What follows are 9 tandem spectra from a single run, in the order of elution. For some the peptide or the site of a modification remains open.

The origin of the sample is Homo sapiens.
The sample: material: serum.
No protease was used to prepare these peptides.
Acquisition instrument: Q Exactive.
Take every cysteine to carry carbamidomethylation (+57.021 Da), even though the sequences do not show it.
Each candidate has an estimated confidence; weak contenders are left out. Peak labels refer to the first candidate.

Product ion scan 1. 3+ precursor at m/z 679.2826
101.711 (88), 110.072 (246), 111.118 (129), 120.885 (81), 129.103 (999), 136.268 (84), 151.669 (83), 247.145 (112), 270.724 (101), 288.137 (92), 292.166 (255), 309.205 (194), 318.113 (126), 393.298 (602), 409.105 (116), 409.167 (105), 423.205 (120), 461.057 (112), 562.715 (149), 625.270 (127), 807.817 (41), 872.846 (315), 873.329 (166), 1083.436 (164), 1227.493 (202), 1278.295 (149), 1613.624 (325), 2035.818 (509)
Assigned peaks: 110.072 (imm. H), 292.166 (b2), 318.113 (internal MAD), 423.205 (b3), 872.846 (y17^2+), 1083.436 (y10), 1227.493 (y12), 1613.624 (y16)
Leading candidate: YKMADEAGSEADHEGTHST
Conf.: tentative

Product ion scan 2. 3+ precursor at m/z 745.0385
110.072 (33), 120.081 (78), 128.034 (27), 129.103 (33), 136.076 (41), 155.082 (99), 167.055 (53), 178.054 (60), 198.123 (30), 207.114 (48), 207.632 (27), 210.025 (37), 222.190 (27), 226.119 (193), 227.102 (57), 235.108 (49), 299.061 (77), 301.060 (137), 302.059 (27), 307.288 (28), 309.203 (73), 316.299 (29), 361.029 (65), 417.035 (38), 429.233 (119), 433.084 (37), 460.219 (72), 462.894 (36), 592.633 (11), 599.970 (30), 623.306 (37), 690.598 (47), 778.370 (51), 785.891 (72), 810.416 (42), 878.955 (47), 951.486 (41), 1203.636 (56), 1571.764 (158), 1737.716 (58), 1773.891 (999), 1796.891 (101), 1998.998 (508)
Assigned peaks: 110.072 (imm. H), 120.081 (imm. F), 155.082 (internal PG), 198.123 (internal QP-CO), 207.114 (a2), 226.119 (internal QP), 227.102 (internal PE), 235.108 (b2), 429.233 (y4), 460.219 (b5), 623.306 (y6), 810.416 (y16^2+), 951.486 (y20^2+), 1203.636 (y11), 1773.891 (y18), 1998.998 (y21)
Leading candidate: FSPGAPGGSGSQPNQKLGHPEAL
Conf.: fairly confident
Backbone bonds with an ion: 7 of 22 | Residues the ladder does not order: F1-S2, G4-A5, P6-G7, G8-Q12, P13-L17, G18-H19, P20-L23

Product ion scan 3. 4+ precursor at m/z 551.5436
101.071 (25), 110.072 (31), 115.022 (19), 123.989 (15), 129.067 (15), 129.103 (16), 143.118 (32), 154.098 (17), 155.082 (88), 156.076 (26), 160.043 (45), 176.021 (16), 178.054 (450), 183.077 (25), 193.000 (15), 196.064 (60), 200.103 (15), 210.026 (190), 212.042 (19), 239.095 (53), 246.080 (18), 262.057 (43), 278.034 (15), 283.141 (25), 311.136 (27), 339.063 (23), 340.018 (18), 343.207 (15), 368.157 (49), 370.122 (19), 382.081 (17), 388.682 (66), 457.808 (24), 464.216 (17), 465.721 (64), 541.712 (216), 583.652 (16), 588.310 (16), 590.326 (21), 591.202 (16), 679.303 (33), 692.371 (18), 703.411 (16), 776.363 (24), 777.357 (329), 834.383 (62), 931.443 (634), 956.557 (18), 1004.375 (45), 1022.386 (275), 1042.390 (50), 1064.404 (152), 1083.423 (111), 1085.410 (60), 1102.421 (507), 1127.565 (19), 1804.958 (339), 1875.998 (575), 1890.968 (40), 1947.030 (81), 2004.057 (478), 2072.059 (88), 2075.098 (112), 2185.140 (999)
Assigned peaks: 101.071 (a1), 183.077 (b2-NH3), 200.103 (b2), 311.136 (b4-NH3), 343.207 (y6-H2O^2+), 590.326 (y5), 692.371 (y20^3+), 703.411 (y6), 956.557 (y9), 1804.958 (y16), 1875.998 (y17), 1947.030 (y18), 2004.057 (y19), 2072.059 (b20), 2075.098 (y20)
Leading candidate: QAGAAGSRMNFRPGVLSSRQL
Conf.: fairly confident
Backbone bonds with an ion: 9 of 20 | Residues the ladder does not order: G6-R12, P13-V15, S17-Q20

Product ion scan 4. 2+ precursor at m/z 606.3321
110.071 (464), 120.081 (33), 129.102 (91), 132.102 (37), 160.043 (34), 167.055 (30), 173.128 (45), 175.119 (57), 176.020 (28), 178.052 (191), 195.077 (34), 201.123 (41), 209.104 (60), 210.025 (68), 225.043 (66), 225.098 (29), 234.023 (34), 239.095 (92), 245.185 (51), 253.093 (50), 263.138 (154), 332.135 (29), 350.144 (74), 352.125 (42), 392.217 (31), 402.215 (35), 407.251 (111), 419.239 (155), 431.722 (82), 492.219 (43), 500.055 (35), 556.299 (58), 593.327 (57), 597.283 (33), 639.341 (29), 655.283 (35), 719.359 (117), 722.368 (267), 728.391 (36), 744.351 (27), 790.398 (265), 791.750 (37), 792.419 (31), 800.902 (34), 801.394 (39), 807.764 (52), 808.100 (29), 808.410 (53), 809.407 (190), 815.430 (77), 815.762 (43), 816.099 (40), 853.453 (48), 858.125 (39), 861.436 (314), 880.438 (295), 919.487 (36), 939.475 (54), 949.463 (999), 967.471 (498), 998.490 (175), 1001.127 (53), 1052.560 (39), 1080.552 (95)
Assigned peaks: 110.071 (imm. H), 132.102 (y1), 173.128 (internal SL-CO), 201.123 (internal SL), 245.185 (y2), 407.251 (b3), 431.722 (b7-H2O^2+), 593.327 (b4), 722.368 (b5), 809.407 (b6), 880.438 (b7), 939.475 (a8), 949.463 (b8-H2O), 967.471 (b8), 1052.560 (a9), 1080.552 (b9)
Leading candidate: RIHWESASLL
Conf.: fairly confident
Backbone bonds with an ion: 7 of 9 | Residues the ladder does not order: R1-H3

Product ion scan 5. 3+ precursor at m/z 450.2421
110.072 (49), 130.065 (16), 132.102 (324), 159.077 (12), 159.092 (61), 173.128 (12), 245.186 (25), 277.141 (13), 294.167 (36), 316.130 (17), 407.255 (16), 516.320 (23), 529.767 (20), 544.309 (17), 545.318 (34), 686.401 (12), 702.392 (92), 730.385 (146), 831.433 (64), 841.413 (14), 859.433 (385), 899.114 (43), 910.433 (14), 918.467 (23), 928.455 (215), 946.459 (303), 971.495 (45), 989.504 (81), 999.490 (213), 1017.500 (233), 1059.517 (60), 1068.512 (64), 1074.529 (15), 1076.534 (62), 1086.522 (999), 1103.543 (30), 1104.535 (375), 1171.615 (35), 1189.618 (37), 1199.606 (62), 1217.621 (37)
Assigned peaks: 110.072 (imm. H), 132.102 (y1), 159.077 (internal SA), 159.092 (imm. W), 245.186 (y2), 277.141 (b2-NH3), 294.167 (b2), 316.130 (internal WE), 407.255 (b3), 544.309 (b4), 702.392 (a5), 730.385 (b5), 831.433 (a6), 841.413 (b6-H2O), 859.433 (b6), 918.467 (a7), 928.455 (b7-H2O), 946.459 (b7), 989.504 (a8), 999.490 (b8-H2O), 1017.500 (b8), 1076.534 (a9), 1086.522 (b9-H2O), 1104.535 (b9), 1189.618 (a10), 1199.606 (b10-H2O), 1217.621 (b10)
Leading candidate: HRIHWESASLL
Conf.: confident
Backbone bonds with an ion: 9 of 10 | Residues the ladder does not order: H1-R2

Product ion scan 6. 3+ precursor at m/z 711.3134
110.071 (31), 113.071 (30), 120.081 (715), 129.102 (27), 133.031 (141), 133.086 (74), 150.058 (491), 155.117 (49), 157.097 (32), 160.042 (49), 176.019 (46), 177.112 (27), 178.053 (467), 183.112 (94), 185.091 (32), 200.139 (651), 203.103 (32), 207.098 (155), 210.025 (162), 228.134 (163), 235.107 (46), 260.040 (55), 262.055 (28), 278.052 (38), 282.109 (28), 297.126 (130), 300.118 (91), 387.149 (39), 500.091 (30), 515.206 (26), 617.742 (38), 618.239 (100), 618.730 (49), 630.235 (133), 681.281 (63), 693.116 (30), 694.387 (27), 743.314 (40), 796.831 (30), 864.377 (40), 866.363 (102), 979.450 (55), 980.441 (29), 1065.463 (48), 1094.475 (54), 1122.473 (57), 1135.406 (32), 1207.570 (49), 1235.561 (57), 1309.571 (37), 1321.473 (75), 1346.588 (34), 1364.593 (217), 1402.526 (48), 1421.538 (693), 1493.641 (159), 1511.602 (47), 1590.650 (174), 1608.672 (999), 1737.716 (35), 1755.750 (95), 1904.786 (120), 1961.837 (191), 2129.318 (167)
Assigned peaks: 110.071 (imm. H), 120.081 (imm. F), 150.058 (y1), 200.139 (a2), 228.134 (b2), 282.109 (internal PSD-H2O), 297.126 (y2), 300.118 (internal PSD), 387.149 (internal PSDS), 515.206 (internal PSDSQ), 630.235 (internal PSDSQD), 1904.786 (y17)
Leading candidate: NLPSDSQDLGQHGLEEDFM
Conf.: tentative

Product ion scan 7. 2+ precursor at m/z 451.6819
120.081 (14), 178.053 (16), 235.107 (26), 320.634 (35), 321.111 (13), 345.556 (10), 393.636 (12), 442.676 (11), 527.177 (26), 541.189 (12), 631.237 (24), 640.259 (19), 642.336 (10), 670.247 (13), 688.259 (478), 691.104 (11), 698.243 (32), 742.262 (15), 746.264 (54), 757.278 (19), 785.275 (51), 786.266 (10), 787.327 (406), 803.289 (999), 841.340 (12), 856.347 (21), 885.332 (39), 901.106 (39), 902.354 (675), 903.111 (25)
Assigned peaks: no ion series assigned
Leading candidate: no peptide assigned

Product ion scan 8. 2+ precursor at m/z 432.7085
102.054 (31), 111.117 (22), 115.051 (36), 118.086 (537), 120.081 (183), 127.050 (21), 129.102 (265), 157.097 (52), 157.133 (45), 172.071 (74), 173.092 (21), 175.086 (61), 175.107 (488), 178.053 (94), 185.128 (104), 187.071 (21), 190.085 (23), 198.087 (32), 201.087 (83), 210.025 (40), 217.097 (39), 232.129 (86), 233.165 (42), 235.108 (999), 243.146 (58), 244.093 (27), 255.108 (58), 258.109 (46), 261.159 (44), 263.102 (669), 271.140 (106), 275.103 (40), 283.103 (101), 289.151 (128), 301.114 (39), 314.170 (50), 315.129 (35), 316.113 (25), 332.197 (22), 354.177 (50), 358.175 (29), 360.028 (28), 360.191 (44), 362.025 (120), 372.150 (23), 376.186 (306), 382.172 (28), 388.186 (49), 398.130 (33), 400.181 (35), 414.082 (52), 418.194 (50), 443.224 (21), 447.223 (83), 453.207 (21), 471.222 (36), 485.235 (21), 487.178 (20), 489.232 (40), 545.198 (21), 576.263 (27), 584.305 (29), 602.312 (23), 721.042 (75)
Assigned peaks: 102.054 (imm. E), 115.051 (internal GG), 118.086 (y1), 120.081 (imm. F), 157.097 (y2-H2O), 157.133 (internal LA-CO), 172.071 (internal GGG), 173.092 (internal AE-CO), 175.107 (y2), 185.128 (internal LA), 187.071 (internal EG), 201.087 (internal AE), 232.129 (y3), 233.165 (internal FL-CO), 235.108 (a2), 244.093 (internal EGG), 258.109 (internal AEG), 261.159 (internal FL), 263.102 (b2), 271.140 (y4-H2O), 289.151 (y4), 301.114 (internal EGGG), 314.170 (internal LAE), 315.129 (internal AEGG), 332.197 (internal FLA), 358.175 (b3-H2O), 376.186 (b3), 400.181 (y5-H2O), 418.194 (y5), 447.223 (b4), 471.222 (y6-H2O), 489.232 (y6), 576.263 (b5), 584.305 (y7-H2O), 602.312 (y7)
Leading candidate: DFLAEGGGV
Conf.: confident
Backbone bonds with an ion: 7 of 8 | Residues the ladder does not order: D1-F2

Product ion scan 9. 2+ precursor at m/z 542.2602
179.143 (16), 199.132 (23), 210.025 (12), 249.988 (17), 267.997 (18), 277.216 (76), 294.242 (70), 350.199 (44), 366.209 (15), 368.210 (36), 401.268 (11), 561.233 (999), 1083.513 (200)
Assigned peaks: no ion series assigned
Leading candidate: unidentified